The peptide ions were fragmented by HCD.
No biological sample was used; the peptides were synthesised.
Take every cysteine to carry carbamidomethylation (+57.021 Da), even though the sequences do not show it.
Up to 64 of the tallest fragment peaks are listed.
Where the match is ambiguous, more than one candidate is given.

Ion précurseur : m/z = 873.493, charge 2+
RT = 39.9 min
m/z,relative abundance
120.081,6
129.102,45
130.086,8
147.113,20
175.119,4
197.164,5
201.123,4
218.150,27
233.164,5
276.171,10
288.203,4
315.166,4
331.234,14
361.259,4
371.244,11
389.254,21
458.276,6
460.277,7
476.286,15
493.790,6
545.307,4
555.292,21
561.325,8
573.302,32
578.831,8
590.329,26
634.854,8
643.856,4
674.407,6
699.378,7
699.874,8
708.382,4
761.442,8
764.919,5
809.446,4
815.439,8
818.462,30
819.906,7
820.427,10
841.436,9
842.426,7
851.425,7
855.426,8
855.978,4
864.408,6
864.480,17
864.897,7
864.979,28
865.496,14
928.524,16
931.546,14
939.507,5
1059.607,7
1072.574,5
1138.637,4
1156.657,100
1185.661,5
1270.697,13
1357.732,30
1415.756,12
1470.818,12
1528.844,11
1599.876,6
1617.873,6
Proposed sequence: KFISNPQLGSLTEIAK
Est. probability: 99%
Could also be: none
PTMs: none
Molecular formula: C79H132N20O24
Intensity explained: 83%
Fragment ions: [(120.081, "immonium F"), (129.102, "y1-H2O"), (130.086, "y1-NH3"), (147.113, "y1"), (201.123, "y2-NH3"), (218.150, "y2"), (276.171, "b2"), (315.166, "ISN internal"), (331.234, "y3"), (361.259, "a3"), (371.244, "b3-H2O"), (389.254, "b3"), (458.276, "b4-H2O"), (460.277, "y4"), (476.286, "b4"), (561.325, "y5"), (573.302, "b5-NH3"), (578.831, "y11++"), (590.329, "b5"), (634.854, "b12-H2O++"), (643.856, "b12++"), (674.407, "y6"), (699.378, "b13-H2O++"), (699.874, "b13-NH3++"), (708.382, "b13++"), (761.442, "y7"), (764.919, "b14++"), (809.446, "y15++"), (815.439, "b7"), (818.462, "y8"), (864.480, "precursor-H2O++"), (864.979, "precursor-NH3++"), (928.524, "b8"), (931.546, "y9"), (1059.607, "y10"), (1072.574, "b10"), (1138.637, "y11-H2O"), (1156.657, "y11"), (1185.661, "b11"), (1270.697, "y12"), (1357.732, "y13"), (1415.756, "b13"), (1470.818, "y14"), (1528.844, "b14"), (1599.876, "b15"), (1617.873, "y15")]